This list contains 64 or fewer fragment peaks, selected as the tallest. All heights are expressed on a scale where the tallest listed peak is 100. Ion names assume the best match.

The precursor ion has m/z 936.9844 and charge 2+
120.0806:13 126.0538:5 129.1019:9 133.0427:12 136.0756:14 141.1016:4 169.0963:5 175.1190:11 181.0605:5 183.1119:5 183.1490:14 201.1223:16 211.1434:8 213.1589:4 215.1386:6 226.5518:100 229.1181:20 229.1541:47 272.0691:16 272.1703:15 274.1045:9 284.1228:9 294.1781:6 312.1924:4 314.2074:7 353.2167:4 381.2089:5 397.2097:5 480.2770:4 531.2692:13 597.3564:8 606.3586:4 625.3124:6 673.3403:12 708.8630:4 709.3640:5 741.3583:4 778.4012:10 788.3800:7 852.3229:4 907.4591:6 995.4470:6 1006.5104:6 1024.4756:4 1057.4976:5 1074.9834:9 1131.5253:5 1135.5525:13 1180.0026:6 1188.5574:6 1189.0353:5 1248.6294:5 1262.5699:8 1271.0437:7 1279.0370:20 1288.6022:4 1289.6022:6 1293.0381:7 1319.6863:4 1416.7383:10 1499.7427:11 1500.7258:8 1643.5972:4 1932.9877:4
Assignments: 229.1181: b2; 201.1223: a2; 120.0806: imm(F); 1135.5525: y10; 778.4012: y7; 1416.7383: y13; 129.1019: y1-18; 284.1228: int(DPA); 314.2074: a3; 1006.5104: y9; 294.1781: y2; 625.3124: b6; 907.4591: y8; 1248.6294: y11; 709.3640: y13^2+i; 1319.6863: y12; 606.3586: y5; 708.8630: y13^2
Candidate: EVIDPAIEVEGDNVVFK (99%)
Elemental formula: C84H133N19O29
Monoisotopic mass: 1871.9517 Da
Mass error: +1.4 ppm
From protein: ABC transporter substrate-binding protein (CBS1_07630, A0ABX5QSV9)
Residues: 178-194
Observed mass: 1871.954 Da

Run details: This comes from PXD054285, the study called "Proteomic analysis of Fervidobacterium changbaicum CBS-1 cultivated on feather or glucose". This sample is of Fervidobacterium changbaicum origin. The sample: strain: CBS-1; genome: CP026721. Proteins were subjected to digestion with trypsin. Which instrument? Orbitrap Exploris 480.